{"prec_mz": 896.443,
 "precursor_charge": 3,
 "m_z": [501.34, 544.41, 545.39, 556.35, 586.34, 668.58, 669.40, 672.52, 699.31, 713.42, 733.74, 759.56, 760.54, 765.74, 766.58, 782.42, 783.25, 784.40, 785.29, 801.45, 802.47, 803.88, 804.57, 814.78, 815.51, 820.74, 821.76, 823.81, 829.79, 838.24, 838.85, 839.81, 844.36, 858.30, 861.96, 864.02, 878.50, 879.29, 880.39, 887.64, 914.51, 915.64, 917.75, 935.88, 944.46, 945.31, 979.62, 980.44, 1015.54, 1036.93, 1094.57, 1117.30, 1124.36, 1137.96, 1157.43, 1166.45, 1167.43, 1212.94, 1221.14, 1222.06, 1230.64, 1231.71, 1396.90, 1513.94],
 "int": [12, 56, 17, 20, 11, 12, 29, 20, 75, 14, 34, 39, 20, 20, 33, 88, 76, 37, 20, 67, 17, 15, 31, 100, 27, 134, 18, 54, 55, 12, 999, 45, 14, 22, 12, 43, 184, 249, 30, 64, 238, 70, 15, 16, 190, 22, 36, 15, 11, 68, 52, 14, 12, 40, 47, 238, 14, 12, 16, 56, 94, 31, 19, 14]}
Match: DIQGSDNAIPLS[+79.9663]PQWLLSKPGENK
Probability: 99%
Close rivals: none
Elemental formula: C115H184N31O41P | Explained intensity: 65% | Protein's organism: Arabidopsis thaliana | Observed mass: 2686.307 Da | Residues the ladder does not order: S5-D6, P10-L11, P13-L17, S18-K19, P20-K24
Assignments: 838.85: y14++ or y15-H3PO4++, 914.51: b9, 1166.45: y21++, 944.46: y16++, 878.50: y15-H2O++, 820.74: y22+++, 782.42: y13++, 699.31: y12++, 915.64: b9 isotope, 1036.93: y18++, 801.45: b8, 887.64: y15++, 544.41: y5, 1137.96: y20++, 759.56: y7, 979.62: y17++, 733.74: y13-H3PO4++, 858.30: y23+++, 760.54: y7 isotope, 802.47: b8 isotope, 545.39: y5 isotope

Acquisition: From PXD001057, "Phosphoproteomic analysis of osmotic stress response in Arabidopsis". Species: Arabidopsis thaliana. Run on LTQ Orbitrap. Fragments were measured at unit resolution, so match them within 0.5 m/z.